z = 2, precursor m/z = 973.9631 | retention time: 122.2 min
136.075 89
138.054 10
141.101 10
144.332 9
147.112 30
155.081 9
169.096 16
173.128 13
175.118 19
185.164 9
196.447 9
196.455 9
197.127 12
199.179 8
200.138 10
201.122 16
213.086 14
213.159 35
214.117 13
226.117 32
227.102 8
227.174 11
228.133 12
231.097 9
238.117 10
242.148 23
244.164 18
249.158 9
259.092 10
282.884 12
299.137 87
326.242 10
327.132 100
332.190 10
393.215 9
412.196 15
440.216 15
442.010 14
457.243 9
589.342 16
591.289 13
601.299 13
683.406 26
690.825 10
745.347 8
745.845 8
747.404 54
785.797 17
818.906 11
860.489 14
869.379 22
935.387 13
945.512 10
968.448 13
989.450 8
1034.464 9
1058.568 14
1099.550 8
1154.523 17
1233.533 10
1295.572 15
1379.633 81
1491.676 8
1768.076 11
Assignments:
* 147.112 = y1 +K
* 332.190 = y3 +NA
* 591.289 = y5 +C[Carbamidomethyl]V
* 869.379 = y7 +YD
* 968.448 = y8 +V
* 1154.523 = y9 +W
* 1379.633 = y11 +PQ
* 327.132 = b2 +YY
* 440.216 = b3 +I
* 200.138 = y2-H2O
* 201.122 = y2-NH3
* 745.347 = y12-H2O²⁺
* 299.137 = a2
* 214.117 = internal-VN
* 226.117 = internal-QP
* 242.148 = internal-IQ
* 412.196 = internal-PQW
* 136.075 = Imm-Y
* 745.845 = y12-H2O²⁺ iso1
Peptide matches:
- YYIQPQWVYDC[Carbamidomethyl]VNAK	99%
Modified residues: carbamidomethylation on C11
Error: +4.3 ppm
Share of listed intensity explained: 50%
Cleavages seen: 9 of 14
Protein's organism: Sparus aurata
Order not shown by the fragments: P5-Q6, Y9-D10, C11-V12, N13-A14

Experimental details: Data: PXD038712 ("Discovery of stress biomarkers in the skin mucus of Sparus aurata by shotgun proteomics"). The sample was taken from Sparus aurata. The sample: material: skin mucus; treatment: hypoxia. The proteins were cleaved with trypsin. Instrument used: Q Exactive.